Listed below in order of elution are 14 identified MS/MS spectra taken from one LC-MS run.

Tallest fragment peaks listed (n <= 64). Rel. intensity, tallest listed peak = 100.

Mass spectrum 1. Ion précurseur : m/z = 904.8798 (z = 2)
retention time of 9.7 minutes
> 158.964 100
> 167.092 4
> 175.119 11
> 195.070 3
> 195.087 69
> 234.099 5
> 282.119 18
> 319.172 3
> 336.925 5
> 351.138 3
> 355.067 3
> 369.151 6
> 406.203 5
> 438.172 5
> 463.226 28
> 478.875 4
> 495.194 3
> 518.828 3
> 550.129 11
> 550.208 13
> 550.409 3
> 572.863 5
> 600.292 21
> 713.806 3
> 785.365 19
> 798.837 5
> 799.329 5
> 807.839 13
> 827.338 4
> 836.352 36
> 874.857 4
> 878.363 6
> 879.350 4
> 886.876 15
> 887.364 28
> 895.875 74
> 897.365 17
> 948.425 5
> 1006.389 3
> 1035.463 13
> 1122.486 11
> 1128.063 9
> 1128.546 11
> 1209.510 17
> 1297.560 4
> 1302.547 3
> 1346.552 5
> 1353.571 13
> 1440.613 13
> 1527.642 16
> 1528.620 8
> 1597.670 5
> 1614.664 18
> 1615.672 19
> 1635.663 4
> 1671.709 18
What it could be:
* HGSSSGSSSSYGQHGSGSR: 0.99
Formula: C69H105N27O31
Monoisotopic mass: 1807.7470 Da
Error: -1.1 ppm
Bonds covered: 15 of 18
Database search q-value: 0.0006
Neutral mass: 1807.745 Da
Residues whose order the peaks leave open: G6-S7, G12-Q13, G17-S18
Identified fragments: 167.092 is a2, 175.119 is y1, 195.087 is b2, 282.119 is b3, 319.172 is y3, 351.138 is b4-H2O, 369.151 is b4, 406.203 is y4, 438.172 is b5-H2O, 463.226 is y5, 495.194 is b6-H2O, 600.292 is y6, 785.365 is y8, 798.837 is y17-H2O^2, 799.329 is y17-NH3^2, 807.839 is y17^2, 827.338 is y18-H2O^2, 836.352 is y18^2, 895.875 is precursor-H2O^2, 948.425 is y9, 1006.389 is b11-H2O, 1035.463 is y10, 1122.486 is y11, 1209.510 is y12, 1346.552 is b14, 1353.571 is y14, 1440.613 is y15, 1527.642 is y16, 1614.664 is y17, 1615.672 is y17 isotope, 1671.709 is y18

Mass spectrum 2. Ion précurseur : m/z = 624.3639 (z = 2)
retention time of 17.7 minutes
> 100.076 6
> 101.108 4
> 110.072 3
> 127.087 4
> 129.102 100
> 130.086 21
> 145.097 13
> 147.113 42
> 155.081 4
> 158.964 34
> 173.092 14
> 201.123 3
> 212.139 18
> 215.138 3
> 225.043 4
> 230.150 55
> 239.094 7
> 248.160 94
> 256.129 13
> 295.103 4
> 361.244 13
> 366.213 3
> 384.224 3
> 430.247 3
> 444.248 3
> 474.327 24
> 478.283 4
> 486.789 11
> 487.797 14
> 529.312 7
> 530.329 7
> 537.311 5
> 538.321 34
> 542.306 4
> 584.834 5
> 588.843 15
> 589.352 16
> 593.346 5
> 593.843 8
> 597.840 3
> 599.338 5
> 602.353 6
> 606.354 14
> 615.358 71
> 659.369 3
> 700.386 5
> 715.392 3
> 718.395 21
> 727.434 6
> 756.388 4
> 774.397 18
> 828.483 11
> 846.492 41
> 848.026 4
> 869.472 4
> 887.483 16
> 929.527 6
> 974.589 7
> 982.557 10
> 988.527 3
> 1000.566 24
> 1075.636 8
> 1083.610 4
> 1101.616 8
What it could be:
* ATTKKEDIITK: 0.99
Formula: C54H98N14O19
Monoisotopic mass: 1246.7133 Da
Error: -0.0 ppm
Bonds covered: 10 of 10
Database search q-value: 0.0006
Neutral mass: 1246.713 Da
Residues whose order the peaks leave open: none
Identified fragments: 101.108 is immonium K, 129.102 is y1-H2O, 130.086 is y1-NH3, 145.097 is a2, 147.113 is y1, 155.081 is b2-H2O, 173.092 is b2, 215.138 is int. IT, 230.150 is y2-H2O, 248.160 is y2, 256.129 is b3-H2O, 361.244 is y3, 384.224 is b4-H2O, 444.248 is b8^2, 474.327 is y4, 487.797 is y8^2, 529.312 is y9-H2O^2, 530.329 is b5, 538.321 is y9^2, 542.306 is b10-H2O^2, 588.843 is y10^2, 589.352 is y5, 615.358 is precursor-H2O^2, 659.369 is b6, 700.386 is y6-H2O, 718.395 is y6, 756.388 is b7-H2O, 774.397 is b7, 828.483 is y7-H2O, 846.492 is y7, 869.472 is b8-H2O, 887.483 is b8, 974.589 is y8, 982.557 is b9-H2O, 1000.566 is b9, 1075.636 is y9, 1083.610 is b10-H2O, 1101.616 is b10

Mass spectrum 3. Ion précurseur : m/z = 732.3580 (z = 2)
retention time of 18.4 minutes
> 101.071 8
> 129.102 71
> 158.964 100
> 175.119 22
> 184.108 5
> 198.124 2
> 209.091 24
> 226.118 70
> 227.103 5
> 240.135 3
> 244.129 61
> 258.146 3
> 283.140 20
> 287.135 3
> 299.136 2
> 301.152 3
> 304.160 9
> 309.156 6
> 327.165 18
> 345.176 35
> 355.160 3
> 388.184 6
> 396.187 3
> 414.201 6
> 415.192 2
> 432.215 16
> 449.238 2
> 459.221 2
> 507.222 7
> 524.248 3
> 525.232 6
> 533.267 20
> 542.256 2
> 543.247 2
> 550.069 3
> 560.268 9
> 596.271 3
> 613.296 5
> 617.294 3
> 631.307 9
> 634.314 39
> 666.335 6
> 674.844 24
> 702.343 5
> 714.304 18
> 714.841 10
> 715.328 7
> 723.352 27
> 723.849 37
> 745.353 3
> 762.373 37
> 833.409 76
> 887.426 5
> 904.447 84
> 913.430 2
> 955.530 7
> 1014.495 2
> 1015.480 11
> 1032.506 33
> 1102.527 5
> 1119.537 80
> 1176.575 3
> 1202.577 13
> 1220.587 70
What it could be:
* DKTSQAAQTTQER: 0.99
Formula: C57H98N20O25
Monoisotopic mass: 1462.7012 Da
Error: +0.2 ppm
Bonds covered: 10 of 12
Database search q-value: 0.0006
Neutral mass: 1462.701 Da
Residues whose order the peaks leave open: S4-Q5, T10-Q11
Identified fragments: 101.071 is immonium Q, 175.119 is y1, 226.118 is b2-H2O, 227.103 is b2-NH3, 244.129 is b2, 283.140 is int. AQT-H2O, 287.135 is y2-NH3, 301.152 is int. AQT, 304.160 is y2, 327.165 is b3-H2O, 345.176 is b3, 388.184 is int. TSQA, 414.201 is b4-H2O, 415.192 is y3-NH3, 459.221 is int. QTTQ, 533.267 is y4, 542.256 is b5-H2O, 560.268 is b5, 613.296 is b6-H2O, 617.294 is y5-NH3, 631.307 is b6, 634.314 is y5, 666.335 is y12-NH3^2, 674.844 is y12^2, 702.343 is b7, 723.352 is precursor-H2O^2, 723.849 is precursor-NH3^2, 745.353 is y6-NH3, 762.373 is y6, 833.409 is y7, 887.426 is y8-NH3, 904.447 is y8, 913.430 is b9-H2O, 1119.537 is y10, 1202.577 is y11-H2O, 1220.587 is y11

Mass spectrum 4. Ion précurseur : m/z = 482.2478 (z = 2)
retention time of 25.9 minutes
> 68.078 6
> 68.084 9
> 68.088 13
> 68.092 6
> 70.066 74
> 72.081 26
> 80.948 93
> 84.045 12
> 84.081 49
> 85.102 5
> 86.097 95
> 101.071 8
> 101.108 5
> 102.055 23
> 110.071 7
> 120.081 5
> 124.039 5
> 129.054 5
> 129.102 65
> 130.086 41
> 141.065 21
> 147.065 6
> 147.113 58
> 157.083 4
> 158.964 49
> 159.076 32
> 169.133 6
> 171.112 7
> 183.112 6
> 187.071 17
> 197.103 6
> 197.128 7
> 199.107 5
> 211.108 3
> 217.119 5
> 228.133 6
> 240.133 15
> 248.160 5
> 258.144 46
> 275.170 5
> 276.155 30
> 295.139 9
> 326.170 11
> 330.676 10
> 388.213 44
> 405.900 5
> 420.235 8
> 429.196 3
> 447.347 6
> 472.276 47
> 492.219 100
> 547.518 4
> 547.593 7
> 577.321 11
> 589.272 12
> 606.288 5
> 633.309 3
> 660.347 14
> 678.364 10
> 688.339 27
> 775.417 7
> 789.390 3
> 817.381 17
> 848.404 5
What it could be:
* GRYDPVEK: 0.95
Formula: C42H66N12O14
Monoisotopic mass: 962.4821 Da
Error: -1.1 ppm
Bonds covered: 4 of 7
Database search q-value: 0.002
Neutral mass: 962.481 Da
Residues whose order the peaks leave open: G1-D4
Identified fragments: 70.066 is immonium P, 72.081 is immonium V, 84.045 is immonium E-H2O, 84.081 is immonium K-NH3, 101.108 is immonium K, 102.055 is immonium E, 129.102 is y1-H2O, 130.086 is y1-NH3, 147.113 is y1, 197.103 is b2-NH3, 258.144 is y2-H2O, 276.155 is y2, 295.139 is b5^2, 326.170 is int. PVE, 472.276 is y4, 492.219 is b4, 589.272 is b5, 660.347 is a6, 688.339 is b6, 789.390 is a7, 817.381 is b7

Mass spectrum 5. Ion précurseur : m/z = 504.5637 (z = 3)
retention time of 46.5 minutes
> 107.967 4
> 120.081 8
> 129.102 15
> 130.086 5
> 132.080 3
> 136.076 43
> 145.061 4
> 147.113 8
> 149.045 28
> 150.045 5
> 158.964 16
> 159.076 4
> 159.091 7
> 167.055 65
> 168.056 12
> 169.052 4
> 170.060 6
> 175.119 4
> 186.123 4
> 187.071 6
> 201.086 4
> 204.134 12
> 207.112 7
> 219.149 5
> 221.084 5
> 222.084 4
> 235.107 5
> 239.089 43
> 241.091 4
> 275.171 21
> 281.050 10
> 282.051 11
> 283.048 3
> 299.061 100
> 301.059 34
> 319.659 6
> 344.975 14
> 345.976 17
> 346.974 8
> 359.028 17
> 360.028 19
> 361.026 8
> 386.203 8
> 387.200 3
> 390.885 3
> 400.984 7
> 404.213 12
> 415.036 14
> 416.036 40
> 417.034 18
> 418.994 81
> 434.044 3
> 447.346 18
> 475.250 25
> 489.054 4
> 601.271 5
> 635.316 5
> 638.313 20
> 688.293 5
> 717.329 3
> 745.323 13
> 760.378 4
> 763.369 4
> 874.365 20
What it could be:
* WREESGEYAEAGK: 0.99
Formula: C65H94N18O24
Monoisotopic mass: 1510.6688 Da
Error: +0.3 ppm
Bonds covered: 8 of 12
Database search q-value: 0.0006
Neutral mass: 1510.669 Da
Residues whose order the peaks leave open: W1-E4, S5-G6
Identified fragments: 129.102 is y1-H2O, 130.086 is y1-NH3, 136.076 is immonium Y, 147.113 is y1, 159.091 is immonium W, 186.123 is y2-H2O, 204.134 is y2, 275.171 is y3, 319.659 is y6^2, 386.203 is y4-H2O, 404.213 is y4, 475.250 is y5, 601.271 is b4, 638.313 is y6, 717.329 is a6, 745.323 is b6, 874.365 is b7

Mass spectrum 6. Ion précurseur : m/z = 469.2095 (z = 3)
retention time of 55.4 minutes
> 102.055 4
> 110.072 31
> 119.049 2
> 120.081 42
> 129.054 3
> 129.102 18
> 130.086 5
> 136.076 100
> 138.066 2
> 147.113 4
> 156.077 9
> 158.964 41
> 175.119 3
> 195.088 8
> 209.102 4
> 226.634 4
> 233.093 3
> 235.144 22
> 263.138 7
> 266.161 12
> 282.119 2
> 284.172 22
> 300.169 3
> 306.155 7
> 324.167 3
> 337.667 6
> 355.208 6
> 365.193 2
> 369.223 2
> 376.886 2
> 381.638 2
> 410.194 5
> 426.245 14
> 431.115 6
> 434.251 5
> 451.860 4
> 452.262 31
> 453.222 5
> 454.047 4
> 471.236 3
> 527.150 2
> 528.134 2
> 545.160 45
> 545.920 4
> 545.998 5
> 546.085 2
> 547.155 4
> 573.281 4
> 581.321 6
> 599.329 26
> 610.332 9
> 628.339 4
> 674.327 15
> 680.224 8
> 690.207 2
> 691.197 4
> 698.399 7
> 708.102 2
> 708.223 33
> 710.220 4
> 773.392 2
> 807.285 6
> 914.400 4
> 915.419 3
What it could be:
* HGSC[+45.9877]NYVFPAHK: 0.90
Neutral mass: 1404.607 Da
Identified fragments: 110.072 is immonium H, 120.081 is immonium F, 129.102 is y1-H2O, 130.086 is y1-NH3, 136.076 is immonium Y, 147.113 is y1, 195.088 is b2, 209.102 is int. AH, 226.634 is y4^2, 266.161 is y2-H2O, 282.119 is b3, 284.172 is y2, 300.169 is y5^2, 306.155 is int. PAH, 355.208 is y3, 431.115 is b4, 434.251 is y4-H2O, 452.262 is y4, 453.222 is int. FPAH, 527.150 is b5-H2O, 528.134 is b5-NH3, 545.160 is b5, 599.329 is y5, 680.224 is a6, 690.207 is b6-H2O, 691.197 is b6-NH3, 698.399 is y6, 708.223 is b6, 807.285 is b7
Probably co-isolated: VYTM[Oxidation]GPPR (2+), giving 175.119 is y1, 263.138 is b2, 369.223 is y3, 426.245 is y4, 573.281 is y5, 674.327 is y6

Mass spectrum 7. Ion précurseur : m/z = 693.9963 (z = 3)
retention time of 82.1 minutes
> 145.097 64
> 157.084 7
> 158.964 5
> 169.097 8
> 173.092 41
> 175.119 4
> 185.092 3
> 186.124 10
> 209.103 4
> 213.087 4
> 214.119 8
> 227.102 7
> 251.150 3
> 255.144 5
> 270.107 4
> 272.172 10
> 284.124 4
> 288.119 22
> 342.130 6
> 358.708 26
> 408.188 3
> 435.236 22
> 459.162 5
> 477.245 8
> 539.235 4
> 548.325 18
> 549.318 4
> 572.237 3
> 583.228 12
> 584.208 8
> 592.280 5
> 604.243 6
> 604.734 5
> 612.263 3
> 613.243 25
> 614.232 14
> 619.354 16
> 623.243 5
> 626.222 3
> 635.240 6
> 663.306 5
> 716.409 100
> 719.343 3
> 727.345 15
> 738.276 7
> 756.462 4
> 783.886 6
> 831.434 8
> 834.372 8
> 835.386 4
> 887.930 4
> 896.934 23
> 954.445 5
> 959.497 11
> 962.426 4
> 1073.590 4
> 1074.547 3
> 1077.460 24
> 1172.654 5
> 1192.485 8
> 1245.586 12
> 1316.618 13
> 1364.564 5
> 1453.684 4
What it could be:
* TADPEIHAGNDGADPAIYPR: 0.99
Formula: C89H134N26O32
Monoisotopic mass: 2078.9657 Da
Error: +0.6 ppm
Bonds covered: 13 of 19
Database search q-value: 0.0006
Neutral mass: 2078.967 Da
Residues whose order the peaks leave open: T1-A2, P4-E5, G9-D11, G12-A13, A16-I17
Identified fragments: 145.097 is a2, 169.097 is int. PA, 173.092 is b2, 175.119 is y1, 185.092 is int. DP-CO, 209.103 is int. HA, 213.087 is int. DP, 227.102 is int. PE, 251.150 is int. IH, 255.144 is y2-NH3, 270.107 is b3-H2O, 272.172 is y2, 284.124 is int. ADP, 288.119 is b3, 342.130 is int. DPE, 358.708 is y6^2, 435.236 is y3, 477.245 is int. PEIH, 619.354 is y5, 716.409 is y6, 727.345 is y14^2, 783.886 is y15^2, 831.434 is y7, 887.930 is y17-H2O^2, 896.934 is y17^2, 954.445 is y18^2, 959.497 is y9, 1245.586 is y12, 1316.618 is y13, 1364.564 is b14, 1453.684 is y14

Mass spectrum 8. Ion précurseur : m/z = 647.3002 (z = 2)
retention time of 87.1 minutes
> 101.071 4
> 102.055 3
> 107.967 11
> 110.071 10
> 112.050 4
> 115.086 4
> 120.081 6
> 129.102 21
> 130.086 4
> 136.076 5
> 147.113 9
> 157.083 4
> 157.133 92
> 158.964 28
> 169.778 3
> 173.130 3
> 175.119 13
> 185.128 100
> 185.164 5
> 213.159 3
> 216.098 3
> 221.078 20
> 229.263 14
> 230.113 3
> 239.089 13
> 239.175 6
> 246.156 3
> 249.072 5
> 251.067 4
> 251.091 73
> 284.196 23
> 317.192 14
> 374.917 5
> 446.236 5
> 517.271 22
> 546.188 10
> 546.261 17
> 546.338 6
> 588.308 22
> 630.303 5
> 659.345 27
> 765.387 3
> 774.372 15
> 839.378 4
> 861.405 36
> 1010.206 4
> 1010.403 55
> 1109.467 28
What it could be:
* AIVC[+45.9877]SDAAAEAAR: 0.90
Neutral mass: 1292.586 Da
Identified fragments: 102.055 is immonium E, 157.133 is a2, 175.119 is y1, 185.128 is b2, 185.164 is int. IV-CO, 213.159 is int. IV, 221.078 is int. VC[+45.9877]-CO, 246.156 is y2, 249.072 is int. VC[+45.9877], 284.196 is b3, 317.192 is y3, 446.236 is y4, 517.271 is y5, 588.308 is y6, 659.345 is y7, 774.372 is y8, 861.405 is y9, 1010.403 is y10, 1109.467 is y11

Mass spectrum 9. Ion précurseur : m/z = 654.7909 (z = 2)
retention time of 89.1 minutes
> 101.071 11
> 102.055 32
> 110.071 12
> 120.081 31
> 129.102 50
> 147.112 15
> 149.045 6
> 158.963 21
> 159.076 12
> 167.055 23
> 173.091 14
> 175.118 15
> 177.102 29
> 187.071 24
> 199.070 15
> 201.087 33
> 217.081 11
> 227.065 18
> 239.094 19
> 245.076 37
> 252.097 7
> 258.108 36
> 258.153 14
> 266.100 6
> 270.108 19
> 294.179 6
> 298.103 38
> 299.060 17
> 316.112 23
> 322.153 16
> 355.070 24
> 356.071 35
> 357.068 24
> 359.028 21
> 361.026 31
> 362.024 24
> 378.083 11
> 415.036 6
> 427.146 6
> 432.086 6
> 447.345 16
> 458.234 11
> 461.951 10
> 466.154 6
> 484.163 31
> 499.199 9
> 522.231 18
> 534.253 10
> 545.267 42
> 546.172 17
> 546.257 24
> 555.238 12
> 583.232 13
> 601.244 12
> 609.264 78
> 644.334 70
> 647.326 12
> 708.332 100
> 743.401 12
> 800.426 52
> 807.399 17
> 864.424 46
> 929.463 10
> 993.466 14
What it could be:
* EDAEGVVSAEM[Oxidation]R: 0.99
Formula: C51H85N15O23S
Monoisotopic mass: 1307.5663 Da
Error: +0.7 ppm
Bonds covered: 9 of 11
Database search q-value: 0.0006
Neutral mass: 1307.567 Da
Residues whose order the peaks leave open: E1-D2, A9-E10
Identified fragments: 102.055 is a1, 175.118 is y1, 217.081 is a2, 227.065 is b2-H2O, 245.076 is b2, 258.108 is int. AEG, 258.153 is y2-CH4SO, 298.103 is b3-H2O, 316.112 is b3, 322.153 is y2, 427.146 is b4-H2O, 458.234 is y4-CH4SO, 484.163 is b5-H2O, 522.231 is y4, 545.267 is y5-CH4SO, 583.232 is b6-H2O, 601.244 is b6, 609.264 is y5, 644.334 is y6-CH4SO, 708.332 is y6, 743.401 is y7-CH4SO, 800.426 is y8-CH4SO, 807.399 is y7, 864.424 is y8, 929.463 is y9-CH4SO, 993.466 is y9

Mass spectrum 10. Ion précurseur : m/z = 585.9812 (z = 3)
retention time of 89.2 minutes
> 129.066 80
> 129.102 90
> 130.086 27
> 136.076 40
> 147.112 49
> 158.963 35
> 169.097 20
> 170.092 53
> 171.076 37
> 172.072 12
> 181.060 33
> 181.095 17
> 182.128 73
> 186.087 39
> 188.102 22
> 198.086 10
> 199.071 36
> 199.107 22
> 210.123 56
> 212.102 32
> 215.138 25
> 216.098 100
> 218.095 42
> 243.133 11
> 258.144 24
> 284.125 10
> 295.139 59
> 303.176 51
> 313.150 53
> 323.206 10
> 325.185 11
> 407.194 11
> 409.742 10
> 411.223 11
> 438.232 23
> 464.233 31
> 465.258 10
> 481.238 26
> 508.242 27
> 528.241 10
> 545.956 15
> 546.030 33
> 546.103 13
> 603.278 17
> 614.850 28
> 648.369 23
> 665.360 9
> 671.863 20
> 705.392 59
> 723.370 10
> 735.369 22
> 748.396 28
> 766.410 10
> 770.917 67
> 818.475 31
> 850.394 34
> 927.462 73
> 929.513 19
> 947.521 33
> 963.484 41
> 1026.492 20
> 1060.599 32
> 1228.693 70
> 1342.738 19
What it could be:
* TNPTNPAIELGPEFKK: 0.99
Formula: C79H126N20O25
Monoisotopic mass: 1754.9203 Da
Error: +0.8 ppm
Bonds covered: 10 of 15
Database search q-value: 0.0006
Neutral mass: 1754.922 Da
Residues whose order the peaks leave open: T1-N2, P6-A7, P12-K15
Identified fragments: 129.102 is y1-H2O, 130.086 is y1-NH3, 147.112 is y1, 188.102 is a2, 198.086 is b2-H2O, 199.071 is b2-NH3, 216.098 is b2, 284.125 is int. GPE, 295.139 is b3-H2O, 313.150 is b3, 409.742 is y7^2, 411.223 is int. PAIE, 465.258 is y8-H2O^2, 481.238 is int. PTNPA, 528.241 is b5, 614.850 is y11^2, 648.369 is y5, 671.863 is y12^2, 705.392 is y6, 770.917 is y14^2, 818.475 is y7, 929.513 is y8-H2O, 947.521 is y8, 1060.599 is y9, 1228.693 is y11, 1342.738 is y12

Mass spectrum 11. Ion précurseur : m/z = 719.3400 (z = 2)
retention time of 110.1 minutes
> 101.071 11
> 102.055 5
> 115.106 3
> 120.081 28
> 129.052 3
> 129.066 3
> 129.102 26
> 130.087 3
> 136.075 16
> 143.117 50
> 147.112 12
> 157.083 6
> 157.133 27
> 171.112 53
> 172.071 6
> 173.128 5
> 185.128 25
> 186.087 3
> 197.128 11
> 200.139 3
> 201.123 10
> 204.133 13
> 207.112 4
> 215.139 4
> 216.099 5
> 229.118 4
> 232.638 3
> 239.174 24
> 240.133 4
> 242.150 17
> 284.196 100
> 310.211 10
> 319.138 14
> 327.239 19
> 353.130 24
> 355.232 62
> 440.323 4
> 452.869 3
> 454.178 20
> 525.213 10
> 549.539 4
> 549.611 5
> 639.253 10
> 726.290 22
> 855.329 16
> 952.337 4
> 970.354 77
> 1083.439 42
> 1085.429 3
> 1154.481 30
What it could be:
* GILAIDESNATC[+45.9877]GK: 0.90
Neutral mass: 1436.665 Da
Identified fragments: 102.055 is immonium E, 129.102 is y1-H2O, 130.087 is y1-NH3, 143.117 is a2, 147.112 is y1, 157.133 is int. LA-CO, 171.112 is b2, 185.128 is int. LA, 186.087 is int. NA, 201.123 is int. ID-CO, 204.133 is y2, 229.118 is int. ID, 284.196 is b3, 327.239 is a4, 353.130 is y3, 355.232 is b4, 454.178 is y4, 525.213 is y5, 639.253 is y6, 726.290 is y7, 855.329 is y8, 952.337 is y9-H2O, 970.354 is y9, 1083.439 is y10, 1154.481 is y11

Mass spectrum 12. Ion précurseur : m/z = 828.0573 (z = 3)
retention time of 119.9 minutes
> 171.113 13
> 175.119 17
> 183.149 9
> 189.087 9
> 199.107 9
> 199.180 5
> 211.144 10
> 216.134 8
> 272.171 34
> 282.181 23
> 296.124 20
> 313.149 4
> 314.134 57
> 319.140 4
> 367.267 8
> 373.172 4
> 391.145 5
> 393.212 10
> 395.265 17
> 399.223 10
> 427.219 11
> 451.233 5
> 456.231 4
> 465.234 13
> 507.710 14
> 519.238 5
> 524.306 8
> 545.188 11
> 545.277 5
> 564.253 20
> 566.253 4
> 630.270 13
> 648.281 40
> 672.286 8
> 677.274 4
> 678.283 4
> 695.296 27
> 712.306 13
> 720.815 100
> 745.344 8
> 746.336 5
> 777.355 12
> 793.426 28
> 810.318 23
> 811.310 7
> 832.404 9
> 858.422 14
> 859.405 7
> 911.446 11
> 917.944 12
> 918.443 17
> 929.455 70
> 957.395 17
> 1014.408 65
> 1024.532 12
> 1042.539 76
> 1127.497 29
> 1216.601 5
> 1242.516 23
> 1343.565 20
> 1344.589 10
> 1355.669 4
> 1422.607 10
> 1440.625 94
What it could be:
* TSDSKEPIAIPTDLGFDENC[+45.9877]KR: 0.90
Neutral mass: 2481.150 Da
Identified fragments: 171.113 is int. LG, 175.119 is y1, 183.149 is int. PI-CO, 189.087 is b2, 199.107 is int. PT, 211.144 is int. PI, 216.134 is int. SK, 282.181 is int. PIA, 296.124 is int. PTD-H2O, 314.134 is int. PTD, 373.172 is b7^2, 391.145 is b4, 395.265 is int. PIAI, 427.219 is int. IPTD, 456.231 is b9-H2O^2, 465.234 is b9^2, 507.710 is y8^2, 519.238 is b5, 564.253 is y9^2, 566.253 is y4, 630.270 is b6-H2O, 648.281 is b6, 672.286 is y11^2, 695.296 is y5, 712.306 is y12-NH3^2, 720.815 is y12^2, 745.344 is b7, 777.355 is y13^2, 810.318 is y6, 858.422 is b8, 911.446 is b9-H2O, 917.944 is y16^2, 918.443 is y16^2 isotope, 929.455 is b9, 957.395 is y7, 1014.408 is y8, 1024.532 is b10-H2O, 1042.539 is b10, 1127.497 is y9, 1242.516 is y10, 1343.565 is y11, 1355.669 is b13, 1422.607 is y12-H2O, 1440.625 is y12

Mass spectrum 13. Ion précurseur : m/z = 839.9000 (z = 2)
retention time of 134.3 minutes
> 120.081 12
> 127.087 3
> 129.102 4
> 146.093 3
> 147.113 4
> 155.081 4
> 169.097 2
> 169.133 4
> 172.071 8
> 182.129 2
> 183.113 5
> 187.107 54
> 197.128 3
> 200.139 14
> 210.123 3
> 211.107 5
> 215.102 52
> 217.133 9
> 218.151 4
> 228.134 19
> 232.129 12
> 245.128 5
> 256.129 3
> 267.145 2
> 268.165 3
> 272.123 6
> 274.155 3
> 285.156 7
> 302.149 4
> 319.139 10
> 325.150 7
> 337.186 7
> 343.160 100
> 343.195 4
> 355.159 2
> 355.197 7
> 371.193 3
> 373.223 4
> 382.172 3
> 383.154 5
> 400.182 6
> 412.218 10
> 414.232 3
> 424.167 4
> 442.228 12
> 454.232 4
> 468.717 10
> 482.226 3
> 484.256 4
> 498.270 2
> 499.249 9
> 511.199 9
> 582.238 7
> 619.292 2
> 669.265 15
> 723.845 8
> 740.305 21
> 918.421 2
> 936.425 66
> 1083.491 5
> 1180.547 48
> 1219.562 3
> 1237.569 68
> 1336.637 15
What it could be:
* DVQVGPFPVASASGC[+45.9877]AK: 0.90
Neutral mass: 1677.785 Da
Identified fragments: 120.081 is immonium F, 127.087 is int. GP-CO, 129.102 is y1-H2O, 147.113 is y1, 155.081 is int. GP, 169.133 is int. PV-CO, 187.107 is a2, 197.128 is int. PV, 200.139 is y2-H2O, 215.102 is b2, 217.133 is int. PF-CO, 218.151 is y2, 228.134 is int. VQ, 245.128 is int. PF, 268.165 is int. PVA, 285.156 is int. QVG, 302.149 is int. GPF, 325.150 is b3-H2O, 343.160 is b3, 355.197 is int. PVAS, 414.232 is a4, 424.167 is y4, 442.228 is b4, 468.717 is y10^2, 482.226 is b5-NH3, 499.249 is b5, 511.199 is y5, 582.238 is y6, 619.292 is y13^2, 669.265 is y7, 723.845 is y15-H2O^2, 740.305 is y8, 918.421 is y10-H2O, 936.425 is y10, 1083.491 is y11, 1180.547 is y12, 1219.562 is y13-H2O, 1237.569 is y13, 1336.637 is y14

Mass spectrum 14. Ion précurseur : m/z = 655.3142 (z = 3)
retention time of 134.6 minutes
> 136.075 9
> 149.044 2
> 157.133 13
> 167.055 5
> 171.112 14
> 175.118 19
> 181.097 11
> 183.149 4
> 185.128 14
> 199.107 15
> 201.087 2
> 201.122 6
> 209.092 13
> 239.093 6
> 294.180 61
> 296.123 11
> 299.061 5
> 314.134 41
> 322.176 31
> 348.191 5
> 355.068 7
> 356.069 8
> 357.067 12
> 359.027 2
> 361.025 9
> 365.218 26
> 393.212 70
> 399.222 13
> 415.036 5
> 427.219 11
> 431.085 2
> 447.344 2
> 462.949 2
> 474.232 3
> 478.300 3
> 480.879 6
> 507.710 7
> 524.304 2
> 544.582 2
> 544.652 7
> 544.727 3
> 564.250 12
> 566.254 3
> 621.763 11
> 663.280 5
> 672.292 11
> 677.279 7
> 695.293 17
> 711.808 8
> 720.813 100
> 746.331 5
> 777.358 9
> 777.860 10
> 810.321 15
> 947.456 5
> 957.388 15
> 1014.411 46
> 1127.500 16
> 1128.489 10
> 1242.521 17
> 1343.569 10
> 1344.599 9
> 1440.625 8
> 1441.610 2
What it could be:
* EPIAIPTDLGFDENC[+45.9877]KR: 0.90
Neutral mass: 1962.921 Da
Identified fragments: 157.133 is int. IA-CO, 171.112 is int. LG, 175.118 is y1, 185.128 is int. IA, 199.107 is a2, 209.092 is b2-H2O, 296.123 is int. PTD-H2O, 314.134 is int. PTD, 322.176 is b3-H2O, 393.212 is b4-H2O, 427.219 is int. IPTD, 507.710 is y8^2, 524.304 is b5, 564.250 is y9^2, 566.254 is y4, 621.763 is y10^2, 663.280 is y11-H2O^2, 672.292 is y11^2, 677.279 is y5-H2O, 695.293 is y5, 711.808 is y12-H2O^2, 720.813 is y12^2, 777.358 is y13^2, 777.860 is y13^2 isotope, 810.321 is y6, 957.388 is y7, 1014.411 is y8, 1127.500 is y9, 1242.521 is y10, 1343.569 is y11, 1440.625 is y12

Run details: The sample material stems from Arabidopsis thaliana. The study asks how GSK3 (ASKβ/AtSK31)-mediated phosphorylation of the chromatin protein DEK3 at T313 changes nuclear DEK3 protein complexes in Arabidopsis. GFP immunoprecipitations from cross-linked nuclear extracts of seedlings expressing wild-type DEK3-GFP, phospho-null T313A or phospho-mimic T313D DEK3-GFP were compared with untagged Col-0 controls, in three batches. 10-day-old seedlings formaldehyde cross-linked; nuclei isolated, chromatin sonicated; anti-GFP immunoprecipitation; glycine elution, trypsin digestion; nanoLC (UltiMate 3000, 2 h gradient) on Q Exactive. Proteins were proteolysed with trypsin. The instrument was Q Exactive, and the fragmentation method was HCD.